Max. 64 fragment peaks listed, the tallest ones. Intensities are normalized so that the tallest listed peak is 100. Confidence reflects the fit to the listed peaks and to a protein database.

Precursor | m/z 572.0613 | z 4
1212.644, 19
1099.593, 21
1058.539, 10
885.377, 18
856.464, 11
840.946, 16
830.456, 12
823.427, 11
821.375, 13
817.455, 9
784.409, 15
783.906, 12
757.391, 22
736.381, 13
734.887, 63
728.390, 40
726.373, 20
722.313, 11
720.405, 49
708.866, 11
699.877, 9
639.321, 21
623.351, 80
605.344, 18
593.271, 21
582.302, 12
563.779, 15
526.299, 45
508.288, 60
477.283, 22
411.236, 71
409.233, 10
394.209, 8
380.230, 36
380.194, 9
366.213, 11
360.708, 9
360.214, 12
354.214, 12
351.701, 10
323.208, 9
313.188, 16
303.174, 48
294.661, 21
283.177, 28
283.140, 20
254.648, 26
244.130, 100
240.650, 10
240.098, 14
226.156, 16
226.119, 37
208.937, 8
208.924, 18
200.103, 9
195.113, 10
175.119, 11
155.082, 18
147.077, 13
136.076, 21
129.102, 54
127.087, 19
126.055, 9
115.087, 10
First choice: QPKGPPPPGQPKNGGQPPPGQPK, probability 0.90
PTMs: none
Molecular formula: C102H161N31O29
Monoisotopic mass: 2284.2076 Da
Error: +3.7 ppm
Bond coverage: 10 of 22
Precursor neutral mass: 2284.216 Da
Order taken from the database: Q1-P2, P8-G9, Q10-Q16, P19-K23
What each peak is:
526.299  y5
623.351  y6
720.405  y7
360.708  y7(2+)
840.946  y17(2+)
226.119  b2
354.214  b3
411.236  b4
508.288  b5
254.648  b5(2+)
605.344  b6
303.174  b6(2+)
351.701  b7(2+)
856.464  b9
129.102  y1-H2O
226.156  y2-H2O
783.906  y16-NH3(2+)
394.209  b4-NH3
294.661  b6-NH3(2+)
823.427  b17-NH3(2+)
283.140  int PGQ
283.177  int PKG
380.194  int PPGQ
380.230  int PKGP
477.283  int PKGPP
582.302  int PKNGGQ
784.409  y16-NH3(2+) isotope

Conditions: Derived from Homo sapiens. Sample details: material: stimulated saliva; extract: LysC and trypsin digest; method: nano-LC C18 reversed phase, Q Exactive HF, top12 DDA HCD. Fragmentation was done with HCD.